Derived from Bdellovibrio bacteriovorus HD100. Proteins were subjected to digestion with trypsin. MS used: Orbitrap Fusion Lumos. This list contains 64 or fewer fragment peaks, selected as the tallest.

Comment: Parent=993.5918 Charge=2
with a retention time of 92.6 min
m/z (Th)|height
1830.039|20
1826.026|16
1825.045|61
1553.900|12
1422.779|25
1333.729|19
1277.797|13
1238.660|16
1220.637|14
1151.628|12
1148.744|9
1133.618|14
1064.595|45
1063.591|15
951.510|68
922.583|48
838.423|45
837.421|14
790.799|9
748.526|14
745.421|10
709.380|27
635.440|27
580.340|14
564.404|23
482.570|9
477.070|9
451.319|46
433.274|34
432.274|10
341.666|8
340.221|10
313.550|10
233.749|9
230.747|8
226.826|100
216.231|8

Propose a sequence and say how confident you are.
(+304.21)-QFEELISSLALK(+304.21), 99%

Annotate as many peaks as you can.
m/z 951.51: b5
m/z 922.58: y6
m/z 451.32: y1
m/z 838.42: b4
m/z 1064.60: b6
m/z 433.27: b1
m/z 635.44: y3
m/z 709.38: b3
m/z 1422.78: b10
m/z 564.40: y2
m/z 1333.73: b9-H2O
m/z 1238.66: b8
m/z 1220.64: b8-H2O
m/z 580.34: b2
m/z 748.53: y4
m/z 1133.62: b7-H2O
m/z 1277.80: y9
m/z 1553.90: y11
m/z 1151.63: b7
m/z 1148.74: y8

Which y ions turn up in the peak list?
y1, y2, y3, y4, y6, y8, y9 and y11.